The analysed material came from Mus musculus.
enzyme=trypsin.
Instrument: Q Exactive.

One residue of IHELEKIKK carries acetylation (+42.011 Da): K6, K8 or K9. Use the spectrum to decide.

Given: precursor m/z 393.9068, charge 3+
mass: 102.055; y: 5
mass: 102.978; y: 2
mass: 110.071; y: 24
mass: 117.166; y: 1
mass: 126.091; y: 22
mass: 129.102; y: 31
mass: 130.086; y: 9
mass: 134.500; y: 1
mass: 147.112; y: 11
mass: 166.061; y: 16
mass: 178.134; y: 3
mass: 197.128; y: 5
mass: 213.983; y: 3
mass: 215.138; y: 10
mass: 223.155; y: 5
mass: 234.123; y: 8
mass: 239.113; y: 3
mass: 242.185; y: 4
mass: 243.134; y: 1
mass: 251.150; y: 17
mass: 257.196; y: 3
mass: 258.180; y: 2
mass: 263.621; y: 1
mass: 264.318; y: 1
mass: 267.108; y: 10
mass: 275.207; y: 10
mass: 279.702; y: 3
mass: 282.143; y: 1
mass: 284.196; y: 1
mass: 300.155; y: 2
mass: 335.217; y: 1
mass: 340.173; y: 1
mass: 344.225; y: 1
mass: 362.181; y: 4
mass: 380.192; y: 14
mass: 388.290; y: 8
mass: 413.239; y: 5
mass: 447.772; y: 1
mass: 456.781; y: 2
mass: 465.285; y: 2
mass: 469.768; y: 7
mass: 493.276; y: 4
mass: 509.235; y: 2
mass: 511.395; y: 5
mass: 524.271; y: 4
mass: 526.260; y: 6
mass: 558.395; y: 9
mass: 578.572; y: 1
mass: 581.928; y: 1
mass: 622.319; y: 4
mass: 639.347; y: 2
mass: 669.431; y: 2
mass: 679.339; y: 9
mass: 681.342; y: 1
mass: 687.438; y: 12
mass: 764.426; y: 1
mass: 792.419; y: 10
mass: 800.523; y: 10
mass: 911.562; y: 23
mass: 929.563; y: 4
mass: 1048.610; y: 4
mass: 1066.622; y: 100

On the basis of y2 at 275.207, y3 at 388.290 and b6 at 792.419, the site that fits is K6, not K8. The signal assigned to y1 at 147.112, y2 at 275.207 and b6 at 792.419 is compatible with K6 and not with K9. Localized to K6: IHELEK[+42.0106]IKK.

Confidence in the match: very high, 99%
Fragment assignments: 147.11 [y1] | 275.21 [y2] | 388.29 [y3] | 558.40 [y4] | 279.70 [y4 2+] | 687.44 [y5] | 344.23 [y5 2+] | 800.52 [y6] | 929.56 [y7] | 465.29 [y7 2+] | 1066.62 [y8] | 251.15 [b2] | 380.19 [b3] | 493.28 [b4] | 622.32 [b5] | 792.42 [b6] | 129.10 [y1-H2O] | 130.09 [y1-NH3] | 257.20 [y2-H2O] | 258.18 [y2-NH3] | 669.43 [y5-H2O] | 335.22 [y5-H2O 2+] | 911.56 [y7-H2O] | 1048.61 [y8-H2O] | 362.18 [b3-H2O] | 223.16 [a2] | 764.43 [a6] | 215.14 [int EL-CO] | 239.11 [int HE-CO] | 242.19 [int IK] | 243.13 [int EL] | 267.11 [int HE] | 282.14 [int EK[+42.0106]-H2O] | 284.20 [int K[+42.0106]I] | 300.16 [int EK[+42.0106]] | 413.24 [int LEK[+42.0106]] | 509.24 [int HELE] | 102.06 [immonium E] | 110.07 [immonium H] | 126.09 [immonium K(ac)-NH3]